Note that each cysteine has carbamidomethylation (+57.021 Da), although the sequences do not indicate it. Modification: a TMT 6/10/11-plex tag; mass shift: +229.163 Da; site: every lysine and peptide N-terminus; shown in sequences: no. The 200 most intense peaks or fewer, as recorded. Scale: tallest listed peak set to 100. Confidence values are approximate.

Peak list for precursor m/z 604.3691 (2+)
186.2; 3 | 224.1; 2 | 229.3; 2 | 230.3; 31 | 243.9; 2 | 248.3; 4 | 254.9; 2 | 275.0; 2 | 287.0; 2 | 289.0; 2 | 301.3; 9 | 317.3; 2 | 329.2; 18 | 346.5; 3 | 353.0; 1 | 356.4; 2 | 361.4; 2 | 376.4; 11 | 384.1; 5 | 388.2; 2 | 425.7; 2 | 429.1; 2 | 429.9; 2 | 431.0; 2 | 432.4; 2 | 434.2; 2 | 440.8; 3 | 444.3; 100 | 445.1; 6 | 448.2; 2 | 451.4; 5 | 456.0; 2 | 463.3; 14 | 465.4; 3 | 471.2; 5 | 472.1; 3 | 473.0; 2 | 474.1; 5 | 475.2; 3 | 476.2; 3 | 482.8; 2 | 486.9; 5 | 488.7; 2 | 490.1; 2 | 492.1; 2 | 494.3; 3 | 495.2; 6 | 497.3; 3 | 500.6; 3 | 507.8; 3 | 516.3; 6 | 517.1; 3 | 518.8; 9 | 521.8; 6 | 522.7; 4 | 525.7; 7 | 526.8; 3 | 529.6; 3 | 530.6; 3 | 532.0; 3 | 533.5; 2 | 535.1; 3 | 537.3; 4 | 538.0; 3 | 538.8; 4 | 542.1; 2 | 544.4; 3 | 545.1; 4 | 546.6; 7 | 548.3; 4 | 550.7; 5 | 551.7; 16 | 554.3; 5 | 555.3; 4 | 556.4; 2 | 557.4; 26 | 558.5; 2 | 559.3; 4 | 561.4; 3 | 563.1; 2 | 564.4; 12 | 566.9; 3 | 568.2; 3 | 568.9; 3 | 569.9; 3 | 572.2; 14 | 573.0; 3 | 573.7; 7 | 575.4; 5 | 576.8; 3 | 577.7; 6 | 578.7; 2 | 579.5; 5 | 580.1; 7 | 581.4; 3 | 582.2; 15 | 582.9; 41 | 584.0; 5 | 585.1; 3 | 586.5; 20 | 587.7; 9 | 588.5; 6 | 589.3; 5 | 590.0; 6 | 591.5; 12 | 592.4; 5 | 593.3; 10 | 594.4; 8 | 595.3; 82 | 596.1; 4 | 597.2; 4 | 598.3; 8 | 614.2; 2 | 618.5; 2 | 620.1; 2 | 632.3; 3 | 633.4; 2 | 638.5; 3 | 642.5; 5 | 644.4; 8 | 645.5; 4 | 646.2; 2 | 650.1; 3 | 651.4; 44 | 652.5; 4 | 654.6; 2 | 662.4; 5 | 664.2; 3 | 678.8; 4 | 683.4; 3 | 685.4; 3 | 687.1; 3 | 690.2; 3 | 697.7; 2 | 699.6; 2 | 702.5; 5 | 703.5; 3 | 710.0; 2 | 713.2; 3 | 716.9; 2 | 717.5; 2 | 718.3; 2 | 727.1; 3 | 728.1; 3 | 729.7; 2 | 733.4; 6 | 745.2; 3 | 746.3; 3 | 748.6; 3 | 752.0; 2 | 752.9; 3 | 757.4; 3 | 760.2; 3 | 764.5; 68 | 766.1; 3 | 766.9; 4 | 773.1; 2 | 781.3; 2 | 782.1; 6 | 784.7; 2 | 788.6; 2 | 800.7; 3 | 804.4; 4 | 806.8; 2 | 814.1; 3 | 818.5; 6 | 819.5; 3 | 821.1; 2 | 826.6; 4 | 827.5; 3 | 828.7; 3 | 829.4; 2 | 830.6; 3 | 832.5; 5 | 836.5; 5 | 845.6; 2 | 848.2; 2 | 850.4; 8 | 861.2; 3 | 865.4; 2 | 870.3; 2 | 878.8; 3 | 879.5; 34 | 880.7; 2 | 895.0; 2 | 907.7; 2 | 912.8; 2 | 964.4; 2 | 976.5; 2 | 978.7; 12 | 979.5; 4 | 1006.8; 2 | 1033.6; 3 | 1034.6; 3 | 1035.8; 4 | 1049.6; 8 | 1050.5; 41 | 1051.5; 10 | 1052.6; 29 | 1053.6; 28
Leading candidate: VDISTSK
Conf.: 0.99
Alternatives: none in contention
PTMs: only the fixed ones
Chemical formula: C47[13C]8H96N10[15N]2O17
Calculated monoisotopic mass: 1206.7225 Da
Precursor error: +0.9 ppm
From protein: Eukaryotic translation initiation factor 5A (PAPYR_5314, A0ABQ8UHU4)
Protein positions: 44-50
Taxon: Paratrimastix pyriformis
Specificity: one end was not made by the enzyme
Residues whose order the peaks leave open: none
Annotation:
301.3  a1
329.2  b1
376.4  y1
444.3  b2
463.3  y2
557.4  b3
558.5  b3+i
564.4  y3
595.3  precursor-18^2
644.4  b4
645.5  b4+i
651.4  y4
652.5  y4+i
764.5  y5
832.5  b6
879.5  y6

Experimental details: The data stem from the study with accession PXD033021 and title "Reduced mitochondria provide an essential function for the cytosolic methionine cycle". Organism of origin: Paratrimastix pyriformis. Experimental condition: material: cells; tmt channels: differential centrifugation subcellular fractions (LOPIT). The protein sample was treated with trypsin for digestion. Instrument: Orbitrap Fusion; fragmentation: CID. Expect fragment mass errors of up to 0.5 m/z.